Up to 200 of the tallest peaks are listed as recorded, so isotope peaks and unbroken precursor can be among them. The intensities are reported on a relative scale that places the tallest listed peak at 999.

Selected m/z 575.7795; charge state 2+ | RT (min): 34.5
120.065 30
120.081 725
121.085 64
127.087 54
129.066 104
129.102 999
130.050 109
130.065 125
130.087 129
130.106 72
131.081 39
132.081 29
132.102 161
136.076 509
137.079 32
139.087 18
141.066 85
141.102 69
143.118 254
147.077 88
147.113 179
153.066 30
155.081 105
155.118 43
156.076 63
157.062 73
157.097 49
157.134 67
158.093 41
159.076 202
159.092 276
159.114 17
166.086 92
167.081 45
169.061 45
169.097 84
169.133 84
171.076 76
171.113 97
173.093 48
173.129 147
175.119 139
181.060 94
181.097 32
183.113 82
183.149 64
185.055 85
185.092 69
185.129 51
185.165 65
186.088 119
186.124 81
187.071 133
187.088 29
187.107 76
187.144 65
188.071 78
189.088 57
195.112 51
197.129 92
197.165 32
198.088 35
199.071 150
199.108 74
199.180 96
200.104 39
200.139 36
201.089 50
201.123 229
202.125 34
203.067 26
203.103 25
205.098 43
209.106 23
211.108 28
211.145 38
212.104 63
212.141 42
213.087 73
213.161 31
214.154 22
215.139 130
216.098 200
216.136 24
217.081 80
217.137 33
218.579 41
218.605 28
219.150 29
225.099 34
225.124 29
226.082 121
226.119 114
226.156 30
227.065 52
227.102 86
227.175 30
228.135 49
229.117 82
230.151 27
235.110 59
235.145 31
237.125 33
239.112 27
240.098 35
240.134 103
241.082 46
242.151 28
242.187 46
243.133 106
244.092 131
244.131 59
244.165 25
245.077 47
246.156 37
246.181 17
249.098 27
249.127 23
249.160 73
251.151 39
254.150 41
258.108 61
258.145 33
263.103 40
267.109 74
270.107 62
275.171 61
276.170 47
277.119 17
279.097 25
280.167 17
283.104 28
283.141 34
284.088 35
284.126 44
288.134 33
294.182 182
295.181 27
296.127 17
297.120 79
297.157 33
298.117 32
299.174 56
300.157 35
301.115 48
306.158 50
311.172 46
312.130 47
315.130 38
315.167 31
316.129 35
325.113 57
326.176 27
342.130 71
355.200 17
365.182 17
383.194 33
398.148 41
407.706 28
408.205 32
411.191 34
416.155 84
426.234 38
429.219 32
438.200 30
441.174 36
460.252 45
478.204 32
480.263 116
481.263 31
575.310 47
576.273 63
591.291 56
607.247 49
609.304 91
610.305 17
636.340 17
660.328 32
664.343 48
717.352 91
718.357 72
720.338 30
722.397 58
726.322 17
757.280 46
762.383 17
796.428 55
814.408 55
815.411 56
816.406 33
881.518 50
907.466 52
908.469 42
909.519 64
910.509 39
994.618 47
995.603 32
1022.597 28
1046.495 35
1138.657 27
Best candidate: NEGQIEWFK
Chance of being right: 0.95
PTMs: none
Elemental formula: C53H75N13O16
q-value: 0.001
Specificity: one end was not made by the enzyme
What each peak is: {"120.08": "imm. F", "121.09": "imm. F 13C", "129.10": "y1-H2O", "130.09": "y1-NH3", "147.11": "y1", "159.09": "imm. W", "216.10": "a2", "226.08": "b2-H2O", "227.07": "b2-NH3", "244.09": "b2", "276.17": "y2-H2O", "283.10": "b3-H2O", "284.09": "b3-NH3", "294.18": "y2", "297.12": "int(EGQ-H2O)", "299.17": "int(GQI)", "301.12": "b3", "315.13": "int(EGQ)", "480.26": "y3", "481.26": "y3 13C", "591.29": "y4-H2O", "609.30": "y4", "610.31": "y4 13C", "722.40": "y5", "907.47": "y7", "908.47": "y7 13C"}

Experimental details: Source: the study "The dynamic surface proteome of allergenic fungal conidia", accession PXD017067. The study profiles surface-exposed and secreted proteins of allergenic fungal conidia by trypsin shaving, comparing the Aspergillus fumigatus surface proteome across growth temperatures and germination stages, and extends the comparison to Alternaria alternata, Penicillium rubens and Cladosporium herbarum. Sample details: organism: Alternaria alternata; material: resting conidia. Peptides were generated by digestion with trypsin. Tandem mass spectra were obtained on Q Exactive.